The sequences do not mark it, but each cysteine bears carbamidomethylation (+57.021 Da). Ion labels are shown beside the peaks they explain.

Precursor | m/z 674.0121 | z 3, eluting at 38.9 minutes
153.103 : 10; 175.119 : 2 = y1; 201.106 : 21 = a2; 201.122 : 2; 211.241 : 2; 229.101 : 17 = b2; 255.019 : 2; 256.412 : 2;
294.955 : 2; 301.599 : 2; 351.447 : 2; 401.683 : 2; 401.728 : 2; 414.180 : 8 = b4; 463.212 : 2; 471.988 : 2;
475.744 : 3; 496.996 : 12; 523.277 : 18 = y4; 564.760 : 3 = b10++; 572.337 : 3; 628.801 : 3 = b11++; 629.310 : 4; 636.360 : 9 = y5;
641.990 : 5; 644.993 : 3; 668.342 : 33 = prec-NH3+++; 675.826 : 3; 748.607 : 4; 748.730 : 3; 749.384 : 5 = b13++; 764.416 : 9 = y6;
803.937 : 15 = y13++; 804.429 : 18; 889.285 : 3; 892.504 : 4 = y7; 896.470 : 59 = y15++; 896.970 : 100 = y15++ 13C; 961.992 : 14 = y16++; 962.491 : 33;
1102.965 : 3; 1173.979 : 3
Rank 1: PMGQTSFEHLKQLPNHR
Assignment confidence: very strong
Mods: none
Formula: C88H138N28O25S
Theoretical neutral mass: 2019.0109 Da
Mass error: +1.8 ppm
Intensity explained: 71%
Cleavages seen: 8 of 16
From protein: Putative protein-lysine deacylase ABHD14B (ABHD14B, Q96IU4)
Protein positions: 163-179
Organism: Homo sapiens
Order not fixed by the main ion series: G3-Q4, T5-L10, P14-H16

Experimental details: Sample: Homo sapiens. Fragmentation technique: HCD.